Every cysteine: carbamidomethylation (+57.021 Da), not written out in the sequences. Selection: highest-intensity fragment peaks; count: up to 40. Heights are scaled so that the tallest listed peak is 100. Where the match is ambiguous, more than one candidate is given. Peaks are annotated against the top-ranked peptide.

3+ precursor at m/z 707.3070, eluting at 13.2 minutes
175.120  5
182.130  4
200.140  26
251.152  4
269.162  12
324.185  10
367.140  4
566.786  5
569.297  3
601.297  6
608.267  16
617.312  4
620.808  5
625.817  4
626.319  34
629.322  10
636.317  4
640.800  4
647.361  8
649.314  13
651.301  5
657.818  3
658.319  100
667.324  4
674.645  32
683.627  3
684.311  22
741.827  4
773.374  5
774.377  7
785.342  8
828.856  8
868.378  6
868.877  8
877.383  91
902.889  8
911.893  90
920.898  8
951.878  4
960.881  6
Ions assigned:
y1: 175.120
b2-H2O: 182.130
b2: 200.140
b3-H3PO4: 269.162
y6++: 324.185
b3: 367.140
y11++: 640.800
y6: 647.361
prec-H3PO4+++: 674.645
y18+++: 683.627
y12++: 684.311
y13++: 741.827
y14++: 785.342
y15++: 828.856
y16-H2O++: 868.378
y16-NH3++: 868.877
y16++: 877.383
y17-H3PO4++: 911.893
y17-H2O++: 951.878
y17++: 960.881
Assignment: AKS[Phospho]PSSDSWTCADASTGRR
Probability correct: 0.99
Other possibilities: nothing close
Formula: C81H131N28O35PS
Calculated monoisotopic mass: 2118.8790 Da
Matched intensity: 59%
Bond coverage: 10 of 18
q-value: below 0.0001
Organism: Mus musculus
Observed mass: 2118.899 Da

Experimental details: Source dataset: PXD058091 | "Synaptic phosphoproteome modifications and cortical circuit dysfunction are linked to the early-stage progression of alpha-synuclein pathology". Derived from Mus musculus. Recorded for this sample: strain: C57; material: sensorimotor cortex homogenate; treatment: alpha-synuclein preformed fibrils; time: 3 months post-injection; extract: phosphopeptide enrichment (PolyMAC). Digestion protease: trypsin. MS instrument: Orbitrap Fusion Lumos | fragmentation: HCD.